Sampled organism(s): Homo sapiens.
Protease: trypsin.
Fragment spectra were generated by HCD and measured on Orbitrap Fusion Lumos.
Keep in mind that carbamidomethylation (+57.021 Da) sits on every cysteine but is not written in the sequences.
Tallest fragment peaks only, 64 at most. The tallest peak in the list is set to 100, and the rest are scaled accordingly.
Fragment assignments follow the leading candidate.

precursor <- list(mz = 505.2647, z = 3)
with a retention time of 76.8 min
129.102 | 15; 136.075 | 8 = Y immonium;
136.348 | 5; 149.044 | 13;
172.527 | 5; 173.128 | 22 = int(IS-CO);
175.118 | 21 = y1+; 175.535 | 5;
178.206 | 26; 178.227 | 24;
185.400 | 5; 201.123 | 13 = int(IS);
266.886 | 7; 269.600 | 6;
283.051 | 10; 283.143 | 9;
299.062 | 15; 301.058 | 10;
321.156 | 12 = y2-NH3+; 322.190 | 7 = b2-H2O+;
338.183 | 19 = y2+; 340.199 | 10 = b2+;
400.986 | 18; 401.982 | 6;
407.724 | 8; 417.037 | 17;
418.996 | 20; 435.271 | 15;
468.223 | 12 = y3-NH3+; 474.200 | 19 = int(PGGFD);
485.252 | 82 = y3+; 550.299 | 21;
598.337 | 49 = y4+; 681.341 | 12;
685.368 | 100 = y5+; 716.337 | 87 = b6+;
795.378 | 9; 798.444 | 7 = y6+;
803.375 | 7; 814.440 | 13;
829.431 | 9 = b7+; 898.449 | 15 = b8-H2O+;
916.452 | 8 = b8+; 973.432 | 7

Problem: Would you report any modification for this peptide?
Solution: Yes (a diglycine remnant of ubiquitin on K1).

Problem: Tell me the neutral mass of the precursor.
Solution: 1512.772 Da = 3 × (m/z − 1.00728).

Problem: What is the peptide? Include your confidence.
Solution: K(gg)PGGFDISLFYR
Assignment confidence: near certain, 99%
Next best: none found

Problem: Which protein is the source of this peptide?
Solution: X-ray repair cross-complementing protein 6 (XRCC6, P12956), residues 207 to 218.

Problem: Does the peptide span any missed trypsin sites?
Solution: Count: 0.

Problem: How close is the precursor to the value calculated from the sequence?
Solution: Error -0.2 ppm vs. calculated m/z 505.2648.

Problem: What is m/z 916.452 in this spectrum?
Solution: m/z 916.452: b8+, the first 8 residues (KPGGFDIS), charge 1+.